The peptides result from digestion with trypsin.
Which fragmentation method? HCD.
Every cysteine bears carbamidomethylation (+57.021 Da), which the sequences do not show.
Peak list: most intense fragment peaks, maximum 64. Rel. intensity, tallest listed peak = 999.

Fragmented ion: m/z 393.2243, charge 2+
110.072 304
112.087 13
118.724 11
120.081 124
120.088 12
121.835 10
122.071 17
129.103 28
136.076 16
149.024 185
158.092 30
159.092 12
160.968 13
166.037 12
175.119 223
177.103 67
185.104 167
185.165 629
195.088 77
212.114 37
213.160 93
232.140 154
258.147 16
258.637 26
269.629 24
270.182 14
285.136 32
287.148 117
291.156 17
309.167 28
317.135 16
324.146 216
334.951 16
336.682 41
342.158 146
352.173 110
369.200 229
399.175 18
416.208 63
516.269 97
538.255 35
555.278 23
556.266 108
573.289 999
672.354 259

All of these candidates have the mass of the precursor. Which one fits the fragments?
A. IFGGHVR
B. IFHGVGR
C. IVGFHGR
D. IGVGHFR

Option: C; peptide: IVGFHGR.

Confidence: 0.95
Marked peaks: 175.119 -> y1 +R, 232.140 -> y2 +G, 369.200 -> y3 +H, 516.269 -> y4 +F, 258.637 -> y4++, 573.289 -> y5 +G, 287.148 -> y5++, 672.354 -> y6 +V, 336.682 -> y6++, 213.160 -> b2 +IV, 270.182 -> b3 +G, 158.092 -> y1-NH3, 352.173 -> y3-NH3, 556.266 -> y5-NH3, 185.165 -> a2, 195.088 -> int HG, 285.136 -> int FH, 342.158 -> int GFH, 399.175 -> int GFHG, 110.072 -> Imm-H, 112.087 -> Imm-R-NH3, 120.081 -> Imm-F